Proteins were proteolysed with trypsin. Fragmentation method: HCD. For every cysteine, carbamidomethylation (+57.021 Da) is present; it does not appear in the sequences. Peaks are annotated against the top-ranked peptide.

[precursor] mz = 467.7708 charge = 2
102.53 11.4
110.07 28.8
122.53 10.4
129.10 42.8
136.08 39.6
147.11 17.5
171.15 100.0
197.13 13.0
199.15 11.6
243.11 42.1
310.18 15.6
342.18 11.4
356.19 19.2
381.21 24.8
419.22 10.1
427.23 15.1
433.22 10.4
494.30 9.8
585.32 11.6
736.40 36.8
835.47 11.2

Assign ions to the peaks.
147.11,y1
310.18,y2
381.21,y3
494.30,y4
736.40,y6
835.47,y7
199.15,b2
129.10,y1-H2O
171.15,a2
243.11,NQ internal
342.18,VNQ internal
356.19,NQI internal
427.23,NQIA internal
136.08,imm. Y

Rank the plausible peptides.
VVNQIAYK (confidence 99%)

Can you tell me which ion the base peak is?
The identity of the m/z 171.15 peak is a2: the first 2 residues (VV), charge 1+, minus CO.

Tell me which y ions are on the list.
y1, y2, y3, y4, y6 and y7.

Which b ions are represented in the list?
b2.